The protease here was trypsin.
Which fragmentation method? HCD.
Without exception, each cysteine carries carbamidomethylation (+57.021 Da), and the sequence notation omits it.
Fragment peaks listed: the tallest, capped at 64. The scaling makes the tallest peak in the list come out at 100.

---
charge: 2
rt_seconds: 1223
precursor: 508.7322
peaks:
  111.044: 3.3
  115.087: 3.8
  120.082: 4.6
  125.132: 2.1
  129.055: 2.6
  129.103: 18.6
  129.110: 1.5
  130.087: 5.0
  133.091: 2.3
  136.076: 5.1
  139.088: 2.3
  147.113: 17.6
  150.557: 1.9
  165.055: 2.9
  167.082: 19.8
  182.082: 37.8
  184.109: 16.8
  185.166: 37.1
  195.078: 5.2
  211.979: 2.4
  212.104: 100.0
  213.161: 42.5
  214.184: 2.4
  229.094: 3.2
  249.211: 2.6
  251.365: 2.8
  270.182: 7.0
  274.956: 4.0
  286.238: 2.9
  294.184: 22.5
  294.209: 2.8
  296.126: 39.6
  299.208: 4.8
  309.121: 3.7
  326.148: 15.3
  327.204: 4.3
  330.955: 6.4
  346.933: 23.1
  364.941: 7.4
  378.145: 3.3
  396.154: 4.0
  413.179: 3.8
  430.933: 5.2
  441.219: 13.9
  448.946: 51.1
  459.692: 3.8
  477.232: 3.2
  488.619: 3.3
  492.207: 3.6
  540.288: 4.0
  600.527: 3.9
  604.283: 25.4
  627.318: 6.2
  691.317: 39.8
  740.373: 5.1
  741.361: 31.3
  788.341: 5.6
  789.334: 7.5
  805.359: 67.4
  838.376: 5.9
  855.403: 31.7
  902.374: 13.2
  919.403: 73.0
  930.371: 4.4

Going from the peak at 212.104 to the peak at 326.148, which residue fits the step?
The gap comes to 114.044. The residue that fits is asparagine (N), residue mass 114.043.

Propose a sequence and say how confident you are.
PNNSYM[+15.9949]FK, secure, 99%

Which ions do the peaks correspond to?
120.082 Imm-F, 129.103 y1-18, 130.087 y1-17, 136.076 Imm-Y, 147.113 y1, 184.109 a2, 195.078 b2-17, 212.104 b2, 229.094 int(NN), 294.184 y2, 309.121 b3-17, 326.148 b3, 396.154 b4-17, 413.179 b4, 441.219 y3, 540.288 y4-64, 604.283 y4, 627.318 y5-64, 691.317 y5, 741.361 y6-64, 805.359 y6, 855.403 y7-64, 902.374 y7-17, 919.403 y7

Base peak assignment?
You are looking at b2 at m/z 212.104, which corresponds to the first 2 residues (PN), charge 1+.

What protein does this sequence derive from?
Glucocorticoid-induced transcript 1 protein (GLCCI1, Q86VQ1), residues 409 to 416; the same sequence is also encoded elsewhere (other genes: 1).

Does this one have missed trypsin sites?
Zero missed sites.